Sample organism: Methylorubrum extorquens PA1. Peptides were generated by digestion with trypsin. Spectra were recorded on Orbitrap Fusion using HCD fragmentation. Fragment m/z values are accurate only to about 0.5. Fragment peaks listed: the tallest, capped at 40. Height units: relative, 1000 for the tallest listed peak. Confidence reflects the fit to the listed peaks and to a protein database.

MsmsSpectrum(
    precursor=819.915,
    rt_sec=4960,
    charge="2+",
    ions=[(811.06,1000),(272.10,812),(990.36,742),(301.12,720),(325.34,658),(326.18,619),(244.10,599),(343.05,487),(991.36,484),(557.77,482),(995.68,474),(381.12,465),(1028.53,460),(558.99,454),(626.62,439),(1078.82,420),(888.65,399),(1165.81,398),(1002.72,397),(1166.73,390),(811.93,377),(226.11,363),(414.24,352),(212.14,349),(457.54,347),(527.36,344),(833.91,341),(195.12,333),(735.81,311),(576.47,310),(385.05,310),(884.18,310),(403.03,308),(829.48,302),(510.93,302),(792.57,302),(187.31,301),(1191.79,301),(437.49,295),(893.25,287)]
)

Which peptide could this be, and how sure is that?
1. QDVMYNDFVLIGPK | 99%

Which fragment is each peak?
301.12 (y3); 414.24 (y4); 527.36 (y5); 626.62 (y6); 888.65 (y8); 1002.72 (y9); 1165.81 (y10); 343.05 (b3); 226.11 (b2-18 or y2-18); 244.10 (b2 or y2); 811.06 (prec-18(2+))